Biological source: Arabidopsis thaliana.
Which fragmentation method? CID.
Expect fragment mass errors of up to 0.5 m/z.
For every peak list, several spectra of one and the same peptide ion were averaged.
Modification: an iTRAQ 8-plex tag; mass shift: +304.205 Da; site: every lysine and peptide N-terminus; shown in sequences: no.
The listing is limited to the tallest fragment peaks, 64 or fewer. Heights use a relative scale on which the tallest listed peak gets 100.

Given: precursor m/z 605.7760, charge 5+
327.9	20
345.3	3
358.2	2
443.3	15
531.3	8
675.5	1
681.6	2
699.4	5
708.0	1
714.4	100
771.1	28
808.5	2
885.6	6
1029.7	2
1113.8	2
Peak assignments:
y3: 345.3
y6++: 327.9
y9: 1029.7
y16+++: 714.4
y18+++: 771.1
y19+++: 808.5
b2: 531.3
b6: 885.6
b6++: 443.3
Putative IDs:
1. LIALGLPEKPLELPMFPLVLGR (90%)
Calculated mass: 3023.8435 Da
Matched intensity: 94%
Backbone bonds with an ion: 7 of 21
Source protein: Probable cinnamyl alcohol dehydrogenase 9 (CAD9, P42734)
Organism: Arabidopsis thaliana